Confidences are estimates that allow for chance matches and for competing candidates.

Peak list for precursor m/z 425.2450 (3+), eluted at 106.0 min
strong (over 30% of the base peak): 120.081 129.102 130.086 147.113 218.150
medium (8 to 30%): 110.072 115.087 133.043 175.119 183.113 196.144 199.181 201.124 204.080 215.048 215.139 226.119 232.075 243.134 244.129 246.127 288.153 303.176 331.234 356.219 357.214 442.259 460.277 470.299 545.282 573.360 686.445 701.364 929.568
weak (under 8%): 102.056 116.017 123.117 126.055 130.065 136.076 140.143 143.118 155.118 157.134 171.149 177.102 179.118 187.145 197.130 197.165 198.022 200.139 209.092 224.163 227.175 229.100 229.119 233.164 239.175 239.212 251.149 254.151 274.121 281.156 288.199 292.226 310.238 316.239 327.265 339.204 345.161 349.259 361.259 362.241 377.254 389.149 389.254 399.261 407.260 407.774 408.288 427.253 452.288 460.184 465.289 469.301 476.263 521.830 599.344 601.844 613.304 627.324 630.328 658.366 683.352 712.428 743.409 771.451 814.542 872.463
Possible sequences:
#1 AC[Carbamidomethyl]LDKLIELAK [99%]
PTMs: carbamidomethylation on C2; Formula: C56H100N14O17S; Theoretical neutral mass: 1272.7112 Da; Matched intensity: 49%; Bonds covered: 10 of 10; Order not fixed by the main ion series: none
Fragment ions: 129.102: y1-H2O, 147.113: y1, 218.150: y2, 130.086: y1-NH3, 232.075: b2, 686.445: y6, 573.360: y5, 460.277: y4, 331.234: y3, 356.219: LIE internal, 204.080: a2, 929.568: y8, 470.299: LDKL internal, 357.214: LDK internal, 201.124: y2-NH3, 133.043: imm(C(cam)), 701.364: b6, 200.139: y2-H2O, 407.774: y7++, 465.289: y8++, 102.056: imm(E), 399.261: y7-NH3++, 389.149: C[Carbamidomethyl]LD internal, 814.542: y7, 521.830: y9++, 427.253: IELA internal, 601.844: y10++, 683.352: b6-H2O, 469.301: LIEL internal, 345.161: b3, 460.184: b4

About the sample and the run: Species: Homo sapiens. Sample details: material: peripheral blood mononuclear cells; treatment: untreated control; extract: nuclear proteins; method: Q Exactive LC-MS/MS. Fragmentation used: HCD.